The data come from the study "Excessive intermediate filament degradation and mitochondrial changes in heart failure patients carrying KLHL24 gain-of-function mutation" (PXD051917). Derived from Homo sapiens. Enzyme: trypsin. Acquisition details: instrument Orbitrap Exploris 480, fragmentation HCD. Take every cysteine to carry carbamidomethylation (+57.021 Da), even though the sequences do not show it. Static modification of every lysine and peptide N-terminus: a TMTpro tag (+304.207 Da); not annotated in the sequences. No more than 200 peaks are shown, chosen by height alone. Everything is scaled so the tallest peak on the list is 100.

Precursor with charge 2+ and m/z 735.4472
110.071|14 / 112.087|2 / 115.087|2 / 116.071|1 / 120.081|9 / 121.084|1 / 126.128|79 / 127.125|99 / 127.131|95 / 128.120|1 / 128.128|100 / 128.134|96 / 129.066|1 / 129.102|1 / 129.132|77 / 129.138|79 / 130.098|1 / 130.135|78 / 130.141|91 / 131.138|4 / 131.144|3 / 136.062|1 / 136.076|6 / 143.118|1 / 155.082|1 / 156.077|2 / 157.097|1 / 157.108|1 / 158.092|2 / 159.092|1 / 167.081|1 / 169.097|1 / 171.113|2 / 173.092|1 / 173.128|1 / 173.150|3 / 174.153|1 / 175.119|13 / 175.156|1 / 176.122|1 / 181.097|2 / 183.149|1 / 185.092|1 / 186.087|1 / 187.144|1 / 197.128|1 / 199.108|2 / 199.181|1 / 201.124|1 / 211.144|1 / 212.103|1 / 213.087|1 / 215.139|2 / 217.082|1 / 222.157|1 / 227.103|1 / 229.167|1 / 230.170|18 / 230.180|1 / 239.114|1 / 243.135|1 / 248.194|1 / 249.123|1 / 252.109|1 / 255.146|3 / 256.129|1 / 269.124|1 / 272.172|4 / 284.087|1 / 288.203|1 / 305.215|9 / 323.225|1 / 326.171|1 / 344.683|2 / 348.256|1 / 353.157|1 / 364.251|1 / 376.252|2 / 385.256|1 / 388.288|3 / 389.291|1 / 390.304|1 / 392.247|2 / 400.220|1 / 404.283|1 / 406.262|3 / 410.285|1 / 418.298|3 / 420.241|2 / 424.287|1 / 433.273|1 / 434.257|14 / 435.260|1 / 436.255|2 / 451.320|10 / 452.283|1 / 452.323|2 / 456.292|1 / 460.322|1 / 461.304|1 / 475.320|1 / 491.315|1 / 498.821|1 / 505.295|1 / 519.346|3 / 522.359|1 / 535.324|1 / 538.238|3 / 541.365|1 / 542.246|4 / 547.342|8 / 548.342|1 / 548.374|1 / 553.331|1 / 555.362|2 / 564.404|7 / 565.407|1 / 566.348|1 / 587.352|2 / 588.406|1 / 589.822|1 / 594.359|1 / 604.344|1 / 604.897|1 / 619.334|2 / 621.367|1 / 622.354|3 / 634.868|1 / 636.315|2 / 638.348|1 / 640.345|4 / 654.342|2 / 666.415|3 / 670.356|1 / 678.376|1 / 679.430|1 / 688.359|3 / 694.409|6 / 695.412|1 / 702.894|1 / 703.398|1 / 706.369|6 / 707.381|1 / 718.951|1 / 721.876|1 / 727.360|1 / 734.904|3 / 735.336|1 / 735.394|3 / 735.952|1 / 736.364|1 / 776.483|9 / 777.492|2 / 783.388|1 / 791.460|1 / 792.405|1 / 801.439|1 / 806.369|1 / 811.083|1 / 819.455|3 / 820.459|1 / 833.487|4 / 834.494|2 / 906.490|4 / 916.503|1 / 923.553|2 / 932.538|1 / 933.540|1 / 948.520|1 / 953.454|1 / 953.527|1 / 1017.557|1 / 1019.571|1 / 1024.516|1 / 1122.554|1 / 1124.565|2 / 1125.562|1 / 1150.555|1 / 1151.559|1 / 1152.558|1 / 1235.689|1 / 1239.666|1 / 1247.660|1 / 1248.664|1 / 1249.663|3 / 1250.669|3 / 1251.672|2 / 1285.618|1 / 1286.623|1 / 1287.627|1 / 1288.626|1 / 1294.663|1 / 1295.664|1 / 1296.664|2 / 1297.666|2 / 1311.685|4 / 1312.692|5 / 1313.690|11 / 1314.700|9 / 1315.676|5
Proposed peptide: EIFPDIK, 99%
PTMs: only the fixed ones
Calculated mass: 1468.8787 Da
Precursor mass error: +0.8 ppm
Intensity explained: 75%
Backbone bonds with an ion: 6 of 6
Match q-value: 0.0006
Order not fixed by the main ion series: none
Peak assignments: 128.128 [reporter ion], 127.125 [reporter ion], 128.134 [reporter ion], 127.131 [reporter ion], 130.141 [reporter ion], 129.138 [reporter ion], 126.128 [reporter ion], 130.135 [reporter ion], 129.132 [reporter ion], 434.257 [b1], 451.320 [y1], 305.215 [cleaved tag], 776.483 [y4], 120.081 [immonium F], 547.342 [b2], 564.404 [y2], 694.409 [b3], 906.490 [b5], 131.138 [reporter ion], 131.144 [reporter ion], 406.262 [a1], 666.415 [a3], 519.346 [a2], 923.553 [y5], 452.323 [y1 iso1], 777.492 [y4 iso1], 695.412 [b3 iso1], 679.430 [y3], 791.460 [b4], 121.084 [immonium F iso1], 565.407 [y2 iso1], 326.171 [internal PDI], 1019.571 [b6], 548.342 [b2 iso1], 435.260 [b1 iso1]